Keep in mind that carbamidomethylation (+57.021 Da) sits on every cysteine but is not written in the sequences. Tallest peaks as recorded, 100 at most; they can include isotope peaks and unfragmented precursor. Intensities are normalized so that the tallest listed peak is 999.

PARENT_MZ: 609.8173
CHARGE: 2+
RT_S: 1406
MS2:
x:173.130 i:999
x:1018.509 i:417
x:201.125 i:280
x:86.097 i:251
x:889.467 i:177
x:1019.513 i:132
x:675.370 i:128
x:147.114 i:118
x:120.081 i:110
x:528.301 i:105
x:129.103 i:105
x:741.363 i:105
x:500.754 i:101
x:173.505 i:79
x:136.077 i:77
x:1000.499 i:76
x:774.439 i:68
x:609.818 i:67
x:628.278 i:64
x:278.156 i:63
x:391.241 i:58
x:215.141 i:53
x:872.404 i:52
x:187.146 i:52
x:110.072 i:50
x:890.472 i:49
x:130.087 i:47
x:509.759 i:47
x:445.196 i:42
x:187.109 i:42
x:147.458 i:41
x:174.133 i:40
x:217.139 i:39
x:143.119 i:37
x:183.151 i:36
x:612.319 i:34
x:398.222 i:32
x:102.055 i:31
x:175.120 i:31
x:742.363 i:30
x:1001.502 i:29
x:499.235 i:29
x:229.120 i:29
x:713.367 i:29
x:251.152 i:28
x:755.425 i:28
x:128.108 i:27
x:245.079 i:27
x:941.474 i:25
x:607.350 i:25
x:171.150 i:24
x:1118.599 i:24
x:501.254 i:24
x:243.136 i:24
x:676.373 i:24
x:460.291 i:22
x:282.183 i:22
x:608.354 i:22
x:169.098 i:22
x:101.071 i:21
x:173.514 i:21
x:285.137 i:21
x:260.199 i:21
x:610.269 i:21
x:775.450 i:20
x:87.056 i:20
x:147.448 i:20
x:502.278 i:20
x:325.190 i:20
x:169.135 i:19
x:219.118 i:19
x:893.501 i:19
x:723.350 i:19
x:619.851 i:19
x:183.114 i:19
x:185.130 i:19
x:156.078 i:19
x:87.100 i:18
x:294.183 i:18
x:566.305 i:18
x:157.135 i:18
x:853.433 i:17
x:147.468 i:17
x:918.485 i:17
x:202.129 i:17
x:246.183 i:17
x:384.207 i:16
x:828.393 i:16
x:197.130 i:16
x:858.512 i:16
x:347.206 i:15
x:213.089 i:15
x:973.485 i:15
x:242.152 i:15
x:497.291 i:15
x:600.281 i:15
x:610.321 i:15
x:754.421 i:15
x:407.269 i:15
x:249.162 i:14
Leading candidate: SIEDVFHLMK
Estimated probability: 99%
Modifications: none
Formula: C55H87N13O16S
Error: +7.1 ppm
Matched intensity: 72%
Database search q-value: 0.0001
Organism: Saccharomyces cerevisiae
Precursor neutral mass: 1217.620 Da
Matched peaks: {"86.097": "imm. L/I", "87.100": "imm. L/I iso1", "102.055": "imm. E", "110.072": "imm. H", "120.081": "imm. F", "129.103": "y1-H2O", "130.087": "y1-NH3", "147.114": "y1", "173.130": "a2", "174.133": "a2 iso1", "183.114": "b2-H2O", "201.125": "b2", "202.129": "b2 iso1", "215.141": "internal IE-CO", "243.136": "internal IE", "245.079": "internal ED", "251.152": "internal HL", "278.156": "y2", "285.137": "internal FH", "384.207": "internal VFH", "391.241": "y3", "398.222": "internal FHL", "445.196": "b4", "497.291": "internal VFHL", "499.235": "internal DVFH", "500.754": "y8-H2O 2+", "501.254": "y8-H2O 2+ iso1", "509.759": "y8 2+", "528.301": "y4", "566.305": "y9 2+", "609.818": "precursor 2+", "610.321": "precursor 2+ iso1", "675.370": "y5", "676.373": "y5 iso1", "774.439": "y6", "828.393": "b7", "889.467": "y7", "890.472": "y7 iso1", "941.474": "b8", "1000.499": "y8-H2O", "1001.502": "y8-H2O iso1", "1018.509": "y8", "1019.513": "y8 iso1"}

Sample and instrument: The sample comes from Saccharomyces cerevisiae. Yeast OrthoRep populations carrying the Arabidopsis methionine synthases AtMS1 or AtMS2 were continuously evolved under rising selenomethionine in methionine-free medium. Label-free untargeted proteomics compared evolved with unevolved (starter) populations of each enzyme to assess target enzyme abundance and host methionine metabolic adaptation. Conditions of this sample: method: nano C18 LC, Orbitrap Fusion DDA, label-free. The digest was prepared with trypsin. MS/MS fragmentation: HCD.